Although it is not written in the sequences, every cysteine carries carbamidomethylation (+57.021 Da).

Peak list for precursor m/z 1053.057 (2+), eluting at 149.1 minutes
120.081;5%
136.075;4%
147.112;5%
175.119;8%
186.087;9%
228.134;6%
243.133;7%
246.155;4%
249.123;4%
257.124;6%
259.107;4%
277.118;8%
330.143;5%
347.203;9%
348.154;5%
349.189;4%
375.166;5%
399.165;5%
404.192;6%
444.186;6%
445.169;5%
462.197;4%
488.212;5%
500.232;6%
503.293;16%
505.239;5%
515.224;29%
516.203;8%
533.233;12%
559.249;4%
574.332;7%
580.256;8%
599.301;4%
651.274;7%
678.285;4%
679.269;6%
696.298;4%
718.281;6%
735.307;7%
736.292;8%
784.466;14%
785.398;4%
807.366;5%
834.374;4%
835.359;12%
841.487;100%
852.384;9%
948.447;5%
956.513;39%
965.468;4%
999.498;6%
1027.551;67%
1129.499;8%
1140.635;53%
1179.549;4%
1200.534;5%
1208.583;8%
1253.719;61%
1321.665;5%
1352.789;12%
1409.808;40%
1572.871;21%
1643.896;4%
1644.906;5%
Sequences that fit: none found
Observed mass: 2104.099 Da

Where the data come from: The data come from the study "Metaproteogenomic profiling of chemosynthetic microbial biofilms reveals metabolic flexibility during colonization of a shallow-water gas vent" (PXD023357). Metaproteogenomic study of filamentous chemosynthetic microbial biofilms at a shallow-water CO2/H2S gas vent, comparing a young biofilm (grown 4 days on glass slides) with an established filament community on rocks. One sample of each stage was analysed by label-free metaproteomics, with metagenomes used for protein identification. Protease used: trypsin.